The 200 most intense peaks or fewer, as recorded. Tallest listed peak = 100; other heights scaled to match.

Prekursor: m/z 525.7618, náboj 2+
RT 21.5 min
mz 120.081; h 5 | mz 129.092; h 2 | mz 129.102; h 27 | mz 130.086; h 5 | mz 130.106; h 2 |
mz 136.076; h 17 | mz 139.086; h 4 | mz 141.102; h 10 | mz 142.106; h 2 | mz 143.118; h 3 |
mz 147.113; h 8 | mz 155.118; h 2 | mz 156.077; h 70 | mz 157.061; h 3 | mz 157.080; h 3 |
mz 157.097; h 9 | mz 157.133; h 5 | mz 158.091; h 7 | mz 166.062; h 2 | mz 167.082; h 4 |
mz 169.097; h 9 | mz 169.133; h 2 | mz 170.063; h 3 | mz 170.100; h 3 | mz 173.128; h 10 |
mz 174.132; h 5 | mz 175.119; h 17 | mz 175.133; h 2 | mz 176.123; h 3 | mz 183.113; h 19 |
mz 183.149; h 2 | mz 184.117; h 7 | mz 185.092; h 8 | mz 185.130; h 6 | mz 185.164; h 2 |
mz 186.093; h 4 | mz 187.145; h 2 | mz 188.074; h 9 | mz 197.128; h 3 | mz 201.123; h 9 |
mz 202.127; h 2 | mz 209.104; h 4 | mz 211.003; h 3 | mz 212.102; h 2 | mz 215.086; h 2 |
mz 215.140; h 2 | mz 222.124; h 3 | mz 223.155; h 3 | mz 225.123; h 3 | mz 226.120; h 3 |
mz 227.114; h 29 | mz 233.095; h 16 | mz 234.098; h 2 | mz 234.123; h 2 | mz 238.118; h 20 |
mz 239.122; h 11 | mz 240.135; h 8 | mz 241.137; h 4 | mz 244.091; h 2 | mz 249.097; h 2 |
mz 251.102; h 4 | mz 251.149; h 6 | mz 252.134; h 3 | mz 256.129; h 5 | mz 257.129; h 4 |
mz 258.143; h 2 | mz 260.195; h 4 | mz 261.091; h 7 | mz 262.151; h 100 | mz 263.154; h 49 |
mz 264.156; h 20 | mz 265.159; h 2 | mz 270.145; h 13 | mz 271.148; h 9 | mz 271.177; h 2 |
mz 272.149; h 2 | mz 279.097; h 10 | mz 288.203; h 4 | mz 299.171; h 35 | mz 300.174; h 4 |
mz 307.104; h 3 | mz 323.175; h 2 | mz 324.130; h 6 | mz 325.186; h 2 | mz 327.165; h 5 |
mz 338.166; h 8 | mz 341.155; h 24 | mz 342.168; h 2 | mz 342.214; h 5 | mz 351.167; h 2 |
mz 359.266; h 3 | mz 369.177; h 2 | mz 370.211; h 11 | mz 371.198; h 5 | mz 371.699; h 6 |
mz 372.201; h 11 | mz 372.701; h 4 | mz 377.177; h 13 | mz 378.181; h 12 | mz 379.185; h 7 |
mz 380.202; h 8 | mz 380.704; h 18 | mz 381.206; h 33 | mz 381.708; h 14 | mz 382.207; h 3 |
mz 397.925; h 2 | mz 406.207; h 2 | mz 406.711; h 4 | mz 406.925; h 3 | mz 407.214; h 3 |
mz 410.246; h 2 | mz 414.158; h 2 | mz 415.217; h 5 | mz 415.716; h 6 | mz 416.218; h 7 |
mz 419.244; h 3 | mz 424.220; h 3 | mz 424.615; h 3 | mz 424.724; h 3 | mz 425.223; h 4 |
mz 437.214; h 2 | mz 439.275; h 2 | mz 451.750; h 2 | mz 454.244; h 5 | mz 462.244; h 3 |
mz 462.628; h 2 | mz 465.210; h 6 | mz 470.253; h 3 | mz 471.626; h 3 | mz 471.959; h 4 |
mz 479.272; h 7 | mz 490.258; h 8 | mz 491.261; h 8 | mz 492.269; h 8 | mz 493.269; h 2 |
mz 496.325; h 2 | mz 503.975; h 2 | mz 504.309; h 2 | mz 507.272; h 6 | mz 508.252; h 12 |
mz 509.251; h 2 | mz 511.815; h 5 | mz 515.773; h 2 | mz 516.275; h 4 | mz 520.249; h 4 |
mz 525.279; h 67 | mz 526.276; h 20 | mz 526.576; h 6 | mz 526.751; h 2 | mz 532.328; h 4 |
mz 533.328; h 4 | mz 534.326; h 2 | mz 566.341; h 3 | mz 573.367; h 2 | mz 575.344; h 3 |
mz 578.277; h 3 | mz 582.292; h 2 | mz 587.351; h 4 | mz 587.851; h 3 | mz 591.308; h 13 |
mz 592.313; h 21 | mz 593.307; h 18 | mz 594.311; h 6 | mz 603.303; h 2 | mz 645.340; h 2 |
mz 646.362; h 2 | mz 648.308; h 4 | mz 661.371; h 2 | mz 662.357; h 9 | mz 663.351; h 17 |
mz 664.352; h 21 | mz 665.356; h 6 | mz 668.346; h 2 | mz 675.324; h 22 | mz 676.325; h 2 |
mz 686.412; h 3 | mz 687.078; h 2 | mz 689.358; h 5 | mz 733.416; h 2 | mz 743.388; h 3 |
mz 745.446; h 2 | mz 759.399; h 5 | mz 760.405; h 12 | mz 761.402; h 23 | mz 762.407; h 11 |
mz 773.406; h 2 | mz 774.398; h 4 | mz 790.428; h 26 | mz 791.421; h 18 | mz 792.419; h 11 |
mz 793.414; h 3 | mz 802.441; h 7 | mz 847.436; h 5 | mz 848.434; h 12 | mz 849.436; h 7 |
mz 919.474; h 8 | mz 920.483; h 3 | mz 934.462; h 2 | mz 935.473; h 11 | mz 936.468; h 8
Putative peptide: MEGSASEVLK, probability 65%
Peak annotations:
y1-H2O	129.102
y8	790.428
a2	233.095
y1	147.113
y9	919.474
b2	261.091
y1-NH3	130.086
y2	260.195
y9 iso1	920.483
y5	575.344
y3	359.266
y7	733.416
a2 iso1	234.098
y1-H2O iso1	130.106
y8-NH3	773.406

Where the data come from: The sample is from Homo sapiens. The sample: strain: HBMEC (human brain microvascular endothelial cells). Proteolysis: trypsin. Acquisition: HCD on Q Exactive HF.